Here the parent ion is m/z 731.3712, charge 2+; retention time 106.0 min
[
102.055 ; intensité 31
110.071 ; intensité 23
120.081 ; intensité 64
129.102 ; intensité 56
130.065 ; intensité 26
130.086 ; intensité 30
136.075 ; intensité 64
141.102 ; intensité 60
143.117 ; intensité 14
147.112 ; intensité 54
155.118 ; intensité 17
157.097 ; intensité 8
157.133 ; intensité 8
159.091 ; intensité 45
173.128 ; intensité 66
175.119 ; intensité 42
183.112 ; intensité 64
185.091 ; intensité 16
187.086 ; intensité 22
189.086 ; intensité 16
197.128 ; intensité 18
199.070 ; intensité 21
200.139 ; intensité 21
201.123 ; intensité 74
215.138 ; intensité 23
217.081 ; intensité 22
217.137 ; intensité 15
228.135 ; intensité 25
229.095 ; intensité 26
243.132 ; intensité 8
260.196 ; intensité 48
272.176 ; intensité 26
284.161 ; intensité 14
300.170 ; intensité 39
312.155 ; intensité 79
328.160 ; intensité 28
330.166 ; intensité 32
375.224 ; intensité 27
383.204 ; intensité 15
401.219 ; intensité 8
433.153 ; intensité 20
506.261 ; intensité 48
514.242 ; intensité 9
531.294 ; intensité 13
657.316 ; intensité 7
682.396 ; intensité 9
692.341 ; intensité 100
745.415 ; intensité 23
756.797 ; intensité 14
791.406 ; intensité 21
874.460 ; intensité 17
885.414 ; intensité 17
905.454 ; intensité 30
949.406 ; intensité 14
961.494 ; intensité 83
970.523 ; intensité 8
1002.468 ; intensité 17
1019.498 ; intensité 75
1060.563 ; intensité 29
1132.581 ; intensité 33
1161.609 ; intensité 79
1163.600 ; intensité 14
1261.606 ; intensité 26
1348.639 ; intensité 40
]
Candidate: ISEINNVWMDLK - secure
Modifications: none; Formula: C65H104N16O20S; Calculated monoisotopic mass: 1460.7334 Da; Precursor error: -3.8 ppm; Bonds covered: 11 of 11; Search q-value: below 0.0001; Taxon: Mytilus edulis; Neutral mass: 1460.728 Da; Order taken from the database: none
Ion assignments: 102.055 (E immonium), 129.102 (y1-H2O), 130.086 (y1-NH3), 147.112 (y1), 159.091 (W immonium), 173.128 (a2), 183.112 (b2-H2O), 189.086 (int. SE-CO), 199.070 (int. SE-H2O), 200.139 (int. IN-CO), 201.123 (b2), 215.138 (int. EI-CO), 217.081 (int. SE), 228.135 (int. IN), 243.132 (int. EI), 260.196 (y2), 312.155 (b3-H2O), 328.160 (int. NNV), 330.166 (b3), 375.224 (y3), 433.153 (int. WMD), 506.261 (y4), 514.242 (int. NNVW), 692.341 (y5), 791.406 (y6), 905.454 (y7), 1002.468 (y8-NH3), 1019.498 (y8), 1132.581 (y9), 1348.639 (y11)

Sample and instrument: Species: Mytilus edulis. Conditions of this sample: material: digestive gland mitochondria; extract: phosphoprotein enrichment; treatment: hypoxia-reoxygenation (10 min anoxia, 15 min reoxygenation). Proteins were digested with trypsin. Acquisition was done on Q Exactive.